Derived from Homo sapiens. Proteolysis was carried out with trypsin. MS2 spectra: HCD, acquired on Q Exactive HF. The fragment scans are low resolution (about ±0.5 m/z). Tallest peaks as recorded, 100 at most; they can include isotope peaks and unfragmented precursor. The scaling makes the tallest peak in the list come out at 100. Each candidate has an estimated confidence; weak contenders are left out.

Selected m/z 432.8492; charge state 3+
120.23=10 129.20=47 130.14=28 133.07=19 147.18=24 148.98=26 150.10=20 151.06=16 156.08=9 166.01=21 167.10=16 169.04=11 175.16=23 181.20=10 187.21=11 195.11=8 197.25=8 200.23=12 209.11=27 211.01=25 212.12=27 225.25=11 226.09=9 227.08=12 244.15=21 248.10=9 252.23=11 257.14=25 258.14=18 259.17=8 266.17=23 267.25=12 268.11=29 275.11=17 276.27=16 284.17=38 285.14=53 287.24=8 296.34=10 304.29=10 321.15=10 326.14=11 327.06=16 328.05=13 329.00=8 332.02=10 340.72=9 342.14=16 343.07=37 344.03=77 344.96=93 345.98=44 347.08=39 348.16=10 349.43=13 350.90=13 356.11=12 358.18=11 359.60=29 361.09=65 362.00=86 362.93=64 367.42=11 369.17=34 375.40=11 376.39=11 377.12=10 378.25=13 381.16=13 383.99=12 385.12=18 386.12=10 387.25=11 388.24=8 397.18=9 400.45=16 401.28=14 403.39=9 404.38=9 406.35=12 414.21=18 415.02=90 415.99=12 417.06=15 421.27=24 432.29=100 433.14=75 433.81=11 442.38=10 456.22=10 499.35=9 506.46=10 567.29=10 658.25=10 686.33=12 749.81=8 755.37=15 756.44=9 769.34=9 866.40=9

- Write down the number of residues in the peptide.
  Its length is 11 residues.

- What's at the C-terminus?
  Lysine, symbol K.

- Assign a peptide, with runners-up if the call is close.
  FHAGDC(cam)GMHHK, almost certain, 99%

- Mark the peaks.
  b6^2+ at 344.96, b2 at 285.14, y1-H2O at 129.20, y2 at 284.17, a2 or y6^3+ at 257.14, y1 at 147.18, y3 at 421.27, b3 at 356.11, y6 at 769.34

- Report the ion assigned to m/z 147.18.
  The peak at m/z 147.18 belongs to y1, i.e. the last residue (K), charge 1+.

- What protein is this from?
  Alpha-1,6-mannosyl-glycoprotein 2-beta-N-acetylglucosaminyltransferase (MGAT2, Q10469), residues 373 to 383.

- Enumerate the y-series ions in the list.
  y1, y2, y3 and y6.